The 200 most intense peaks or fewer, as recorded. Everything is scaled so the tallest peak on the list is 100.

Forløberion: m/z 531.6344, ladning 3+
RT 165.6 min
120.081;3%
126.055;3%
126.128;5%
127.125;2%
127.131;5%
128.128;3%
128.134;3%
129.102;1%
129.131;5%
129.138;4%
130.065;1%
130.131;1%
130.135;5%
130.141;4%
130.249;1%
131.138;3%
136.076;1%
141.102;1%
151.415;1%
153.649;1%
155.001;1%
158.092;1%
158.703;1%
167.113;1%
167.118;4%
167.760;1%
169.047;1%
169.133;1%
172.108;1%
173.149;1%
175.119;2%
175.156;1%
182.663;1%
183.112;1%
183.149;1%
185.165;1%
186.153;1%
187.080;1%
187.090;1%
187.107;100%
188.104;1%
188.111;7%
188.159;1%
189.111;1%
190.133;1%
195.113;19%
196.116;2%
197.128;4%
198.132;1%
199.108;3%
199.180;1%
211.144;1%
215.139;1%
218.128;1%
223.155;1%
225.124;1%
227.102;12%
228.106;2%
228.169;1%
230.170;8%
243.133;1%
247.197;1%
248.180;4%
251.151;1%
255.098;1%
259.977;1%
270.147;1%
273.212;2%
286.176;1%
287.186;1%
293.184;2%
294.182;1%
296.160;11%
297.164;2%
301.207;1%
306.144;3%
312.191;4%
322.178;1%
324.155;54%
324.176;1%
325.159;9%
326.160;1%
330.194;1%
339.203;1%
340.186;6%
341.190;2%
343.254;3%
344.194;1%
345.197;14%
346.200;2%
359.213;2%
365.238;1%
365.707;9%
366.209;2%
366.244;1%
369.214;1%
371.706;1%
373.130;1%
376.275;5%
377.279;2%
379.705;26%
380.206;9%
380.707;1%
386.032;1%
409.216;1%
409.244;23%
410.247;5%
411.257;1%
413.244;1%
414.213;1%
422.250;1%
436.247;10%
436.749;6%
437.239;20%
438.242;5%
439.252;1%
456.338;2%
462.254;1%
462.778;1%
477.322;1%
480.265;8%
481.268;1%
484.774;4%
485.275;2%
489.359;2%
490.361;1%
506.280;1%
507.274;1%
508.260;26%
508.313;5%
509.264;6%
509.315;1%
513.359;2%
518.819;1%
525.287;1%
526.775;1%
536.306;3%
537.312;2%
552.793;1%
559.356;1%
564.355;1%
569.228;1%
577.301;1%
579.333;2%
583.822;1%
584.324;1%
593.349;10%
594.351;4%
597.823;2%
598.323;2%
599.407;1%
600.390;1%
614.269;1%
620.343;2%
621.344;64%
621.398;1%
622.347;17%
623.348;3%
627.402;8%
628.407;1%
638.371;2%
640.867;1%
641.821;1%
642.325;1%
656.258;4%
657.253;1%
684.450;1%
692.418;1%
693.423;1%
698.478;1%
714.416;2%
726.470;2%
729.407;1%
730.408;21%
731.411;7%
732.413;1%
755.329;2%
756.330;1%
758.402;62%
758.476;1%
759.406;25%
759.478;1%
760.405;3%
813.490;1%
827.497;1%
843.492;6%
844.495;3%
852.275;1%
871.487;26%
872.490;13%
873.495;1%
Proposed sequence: [+229.1629]-DYLHLPPEIVPA
Reliability: 99%
Modified residues: a TMT 6/10/11-plex tag on the N-terminus
Formula: C73[13C]4H118N15[15N]O20
Monoisotopic mass: 1591.8813 Da
Observed mass: 1591.881 Da
Termini: one end was not made by the enzyme
Ions assigned:
187.107 → y2
286.176 → y3
345.197 → b1
508.260 → b2
621.344 → b3
758.402 → b4
379.705 → b4++
871.487 → b5
436.247 → b5++
484.774 → b6++
597.823 → b8++
480.265 → a2
593.349 → a3
730.408 → a4
843.492 → a5
167.118 → int(PP-CO)
169.133 → int(VP-CO)
183.149 → int(LP-CO)
195.113 → int(PP)
197.128 → int(VP)
199.108 → int(PE-CO)
211.144 → int(LP)
215.139 → int(EI-CO)
223.155 → int(LH-CO)
225.124 → int(EI-H2O)
227.102 → int(PE)
243.133 → int(EI)
251.151 → int(LH)
306.144 → int(PPE-H2O)
322.178 → int(PEI-H2O)
324.155 → int(PPE)
340.186 → int(PEI)
414.213 → int(YLH)
437.239 → int(LPPE)
439.252 → int(PEIV)
536.306 → int(PPEIV)
136.076 → immonium Y
230.170 → cleaved tag
126.128 → reporter ion
127.125 → reporter ion
127.131 → reporter ion
128.128 → reporter ion
128.134 → reporter ion
129.131 → reporter ion
129.138 → reporter ion
130.131 → reporter ion
130.135 → reporter ion
130.141 → reporter ion
131.138 → reporter ion
188.111 → y2 iso1
196.116 → int(PP) iso1
198.132 → int(VP) iso1
228.106 → int(PE) iso1
325.159 → int(PPE) iso1
326.160 → int(PPE) iso2
341.190 → int(PEI) iso1
346.200 → b1 iso1
380.206 → b4++ iso1
380.707 → b4++ iso2
436.749 → b5++ iso1
438.242 → int(LPPE) iso1
481.268 → a2 iso1
485.275 → b6++ iso1
509.264 → b2 iso1
537.312 → int(PPEIV) iso1
594.351 → a3 iso1
598.323 → b8++ iso1
622.347 → b3 iso1
623.348 → b3 iso2
731.411 → a4 iso1
732.413 → a4 iso2
759.406 → b4 iso1
760.405 → b4 iso2
844.495 → a5 iso1
872.490 → b5 iso1
873.495 → b5 iso2

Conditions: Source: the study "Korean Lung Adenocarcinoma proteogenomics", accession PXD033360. The sample originates from Homo sapiens. Sample details: material: lung tissue; clinical group: never-smoker lung adenocarcinoma without EGFR or ALK alteration; extract: tryptic peptides, high-pH reversed-phase fraction, global proteome; fraction: 12. The proteins were cleaved with trypsin. These are HCD spectra acquired on Q Exactive.